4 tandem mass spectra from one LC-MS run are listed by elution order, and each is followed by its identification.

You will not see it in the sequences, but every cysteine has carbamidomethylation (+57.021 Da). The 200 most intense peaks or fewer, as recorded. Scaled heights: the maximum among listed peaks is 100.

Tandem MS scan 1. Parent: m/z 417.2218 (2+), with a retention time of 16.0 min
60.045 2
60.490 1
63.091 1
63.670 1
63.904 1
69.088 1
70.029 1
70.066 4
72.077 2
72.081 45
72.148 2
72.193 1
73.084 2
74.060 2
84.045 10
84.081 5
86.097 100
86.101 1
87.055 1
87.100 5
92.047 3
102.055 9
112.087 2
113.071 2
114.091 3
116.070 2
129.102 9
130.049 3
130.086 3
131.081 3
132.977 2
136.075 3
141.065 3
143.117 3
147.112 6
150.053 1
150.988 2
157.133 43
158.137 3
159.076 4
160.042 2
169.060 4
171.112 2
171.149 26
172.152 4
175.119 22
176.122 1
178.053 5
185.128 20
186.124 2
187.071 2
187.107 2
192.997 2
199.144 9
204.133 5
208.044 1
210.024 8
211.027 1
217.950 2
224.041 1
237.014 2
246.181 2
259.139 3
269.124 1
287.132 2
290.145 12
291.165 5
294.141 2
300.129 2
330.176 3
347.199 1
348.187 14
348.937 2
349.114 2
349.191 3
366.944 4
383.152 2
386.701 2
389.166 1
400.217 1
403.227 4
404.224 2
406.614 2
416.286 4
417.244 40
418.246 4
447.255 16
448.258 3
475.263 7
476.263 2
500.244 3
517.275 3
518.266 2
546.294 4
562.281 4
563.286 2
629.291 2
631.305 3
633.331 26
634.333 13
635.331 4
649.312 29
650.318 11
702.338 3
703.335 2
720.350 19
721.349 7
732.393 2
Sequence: LASDVGSGK
Posterior probability: 0.99
Share of listed intensity explained: 55% | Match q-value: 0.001
Labelled peaks: 60.045 = imm S; 72.081 = imm V; 73.084 = imm V isotope; 84.081 = imm K-NH3; 86.097 = imm L/I; 87.100 = imm L/I isotope; 129.102 = y1-H2O+; 130.086 = y1-NH3+; 131.081 = internal AS-CO; 141.065 = internal AS-H2O; 147.112 = y1+; 157.133 = a2+; 158.137 = a2+ isotope; 159.076 = internal AS; 185.128 = b2+; 186.124 = y2-H2O+; 187.107 = y2-NH3+; 204.133 = y2+; 291.165 = y3+; 330.176 = y4-H2O+; 348.187 = y4+; 349.191 = y4+ isotope; 447.255 = y5+; 448.258 = y5+ isotope; 562.281 = y6+; 563.286 = y6+ isotope; 631.305 = y7-H2O+; 649.312 = y7+; 650.318 = y7+ isotope; 702.338 = y8-H2O+; 703.335 = y8-H2O+ isotope; 720.350 = y8+; 721.349 = y8+ isotope

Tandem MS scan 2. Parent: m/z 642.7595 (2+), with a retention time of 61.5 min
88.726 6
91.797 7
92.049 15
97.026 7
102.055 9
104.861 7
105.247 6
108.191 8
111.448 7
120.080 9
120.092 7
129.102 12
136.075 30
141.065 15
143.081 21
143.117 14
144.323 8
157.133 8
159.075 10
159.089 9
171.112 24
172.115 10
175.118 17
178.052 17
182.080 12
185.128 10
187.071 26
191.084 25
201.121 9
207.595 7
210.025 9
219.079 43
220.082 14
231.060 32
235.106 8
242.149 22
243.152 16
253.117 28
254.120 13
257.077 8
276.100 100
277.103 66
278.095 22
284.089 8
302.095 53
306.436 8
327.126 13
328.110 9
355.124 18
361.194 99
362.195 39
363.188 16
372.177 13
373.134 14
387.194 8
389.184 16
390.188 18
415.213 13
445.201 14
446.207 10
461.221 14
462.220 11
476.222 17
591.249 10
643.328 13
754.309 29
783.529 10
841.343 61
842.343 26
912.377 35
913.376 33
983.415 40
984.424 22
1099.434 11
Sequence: AN[Deamidated]DAASYDDWR
Posterior probability: 0.98
Share of listed intensity explained: 45% | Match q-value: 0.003
Labelled peaks: 136.075 = imm Y; 143.081 = internal AA; 159.075 = a2+; 159.089 = imm W; 175.118 = y1+; 187.071 = b2+; 231.060 = internal N[Deamidated]D; 284.089 = b3-H2O+; 302.095 = b3+; 355.124 = b4-H2O+; 361.194 = y2+; 362.195 = y2+ isotope; 373.134 = b4+; 476.222 = y3+; 591.249 = y4+; 754.309 = y5+; 841.343 = y6+; 842.343 = y6+ isotope; 912.377 = y7+; 913.376 = y7+ isotope; 983.415 = y8+; 984.424 = y8+ isotope

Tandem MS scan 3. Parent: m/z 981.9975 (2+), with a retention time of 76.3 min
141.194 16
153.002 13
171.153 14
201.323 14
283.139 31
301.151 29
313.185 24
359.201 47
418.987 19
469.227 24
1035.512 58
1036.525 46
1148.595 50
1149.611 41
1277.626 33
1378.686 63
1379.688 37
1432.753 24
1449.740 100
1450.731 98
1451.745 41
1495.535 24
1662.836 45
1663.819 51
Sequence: NSVGGVATEINSVNYVSPR
Posterior probability: 0.90
Share of listed intensity explained: 70% | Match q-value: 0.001
Labelled peaks: 283.139 = b3-H2O+; 301.151 = b3+; 313.185 = internal VGGV; 359.201 = y3+; 1035.512 = y9+; 1148.595 = y10+; 1277.626 = y11+; 1378.686 = y12+; 1379.688 = y12+ isotope; 1449.740 = y13+; 1450.731 = y13+ isotope; 1451.745 = y13+ 2nd isotope; 1662.836 = y16+

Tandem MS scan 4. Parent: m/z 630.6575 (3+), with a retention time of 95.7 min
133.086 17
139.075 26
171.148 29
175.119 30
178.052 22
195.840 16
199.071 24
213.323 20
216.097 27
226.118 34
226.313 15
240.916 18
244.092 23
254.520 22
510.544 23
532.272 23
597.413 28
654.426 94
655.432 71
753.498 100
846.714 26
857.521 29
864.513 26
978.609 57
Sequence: NEGADYFNPQVGPVILR selected as M+1
Posterior probability: 0.90
Share of listed intensity explained: 58% | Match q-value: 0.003
Labelled peaks: 175.119 = y1+; 216.097 = a2+; 226.118 = internal PQ; 244.092 = b2+; 597.413 = y5+; 654.426 = y6+; 655.432 = y6+ isotope; 753.498 = y7+; 978.609 = y9+

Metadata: Seawater sequentially filtered (10, 3, 0.2 µm); 0.2 µm filter proteins extracted, TCA precipitated, SDS-PAGE separated into 20 gel slices, in-gel trypsin digestion; label-free LC-MS/MS on Q Exactive. Conditions of this sample: organism: bacterioplankton community (unclassified bacteria); material: seawater, 0.2-3 µm filter fraction (free-living bacteria); setting: coastal North Sea, 1 m depth, spring phytoplankton bloom; time: sampling day 7; time of day: 9 pm (late); fraction: gel slice 20. Proteins were subjected to digestion with trypsin. Instrument = Q Exactive; fragmentation = HCD.